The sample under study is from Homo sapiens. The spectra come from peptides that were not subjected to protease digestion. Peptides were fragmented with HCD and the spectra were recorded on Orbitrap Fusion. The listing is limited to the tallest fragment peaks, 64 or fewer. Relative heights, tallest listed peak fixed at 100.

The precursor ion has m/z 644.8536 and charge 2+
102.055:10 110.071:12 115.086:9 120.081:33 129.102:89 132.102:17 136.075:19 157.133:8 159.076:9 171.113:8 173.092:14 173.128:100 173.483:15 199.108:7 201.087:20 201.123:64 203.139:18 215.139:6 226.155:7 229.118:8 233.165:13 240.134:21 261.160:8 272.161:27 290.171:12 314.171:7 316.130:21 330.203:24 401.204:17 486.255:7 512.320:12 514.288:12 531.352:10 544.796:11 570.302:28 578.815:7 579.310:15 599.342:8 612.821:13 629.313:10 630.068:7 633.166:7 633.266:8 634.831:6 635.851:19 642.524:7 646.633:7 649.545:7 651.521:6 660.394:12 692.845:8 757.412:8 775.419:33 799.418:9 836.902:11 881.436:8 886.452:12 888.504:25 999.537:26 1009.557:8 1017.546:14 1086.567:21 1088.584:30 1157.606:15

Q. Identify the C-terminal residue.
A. Leucine or isoleucine, L/I.

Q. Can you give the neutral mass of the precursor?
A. By the relation M = (m/z − 1.00728) × 2, M is 1287.693 Da.

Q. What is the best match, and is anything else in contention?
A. SLAELDEKISAL
ID confidence: near certain, 99%

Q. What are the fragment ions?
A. a2+ = 173.128, b2+ = 201.123, y7+ = 775.419, y10+ = 1088.584, b11-H2O++ = 570.302, b3+ = 272.161, b9+ = 999.537, y8+ = 888.504, b10+ = 1086.567, int(AE) = 201.087, prec-H2O++ = 635.851, y2+ = 203.139, y1+ = 132.102, b4+ = 401.204, b11++ = 579.310, b11+ = 1157.606, int(AE-CO) = 173.092, y9+ = 1017.546, b5+ = 514.288, y6+ = 660.394, y3+ = 290.171, b8+ = 886.452, y10++ = 544.796, y5+ = 531.352, b6+ = 629.313, E immonium = 102.055, int(SA) = 159.076, y7-H2O+ = 757.412, int(LD) = 229.118, int(LDEK) = 486.255, int(LAE) = 314.171

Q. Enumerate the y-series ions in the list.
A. y1, y2, y3, y5, y6, y7, y8, y9 and y10.

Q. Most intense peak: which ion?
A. The identity of the m/z 173.128 peak is a2+: the first 2 residues (SL), charge 1+, minus CO.

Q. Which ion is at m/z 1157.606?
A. That's b11+ at m/z 1157.606, in other words the first 11 residues (SLAELDEKISA), charge 1+.